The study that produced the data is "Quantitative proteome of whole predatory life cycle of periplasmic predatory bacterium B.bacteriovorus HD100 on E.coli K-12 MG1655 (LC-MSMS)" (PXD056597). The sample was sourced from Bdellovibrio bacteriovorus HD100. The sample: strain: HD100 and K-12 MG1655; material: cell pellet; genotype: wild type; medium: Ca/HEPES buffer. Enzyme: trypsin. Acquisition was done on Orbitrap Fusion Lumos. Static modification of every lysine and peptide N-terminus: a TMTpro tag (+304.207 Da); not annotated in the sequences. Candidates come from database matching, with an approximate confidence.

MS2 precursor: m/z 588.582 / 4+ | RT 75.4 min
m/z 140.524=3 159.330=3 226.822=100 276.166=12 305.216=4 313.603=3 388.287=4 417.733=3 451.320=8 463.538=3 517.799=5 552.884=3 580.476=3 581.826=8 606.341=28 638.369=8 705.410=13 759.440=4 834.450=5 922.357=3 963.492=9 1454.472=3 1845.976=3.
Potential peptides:
- VSDVEELLQKNPDTR: very strong, 99%
Formula: C89[13C]14H173N23[15N]4O34; Theoretical neutral mass: 2350.2989 Da; Bond coverage: 8 of 14; Source protein: Aspartate aminotransferase (B9G79_11495, A0A1Z3N9M2); Residues: 118-132; Protein's organism: Bdellovibrio bacteriovorus; Neutral mass: 2350.299 Da
Annotated peaks: 276.17 -> y(2); 305.22 -> tag ion; 517.80 -> y(6)^2; 581.83 -> y(7)^2; 606.34 -> b(3); 638.37 -> y(8)^2; 705.41 -> b(4); 759.44 -> y(10)^2; 834.45 -> b(5); 963.49 -> b(6)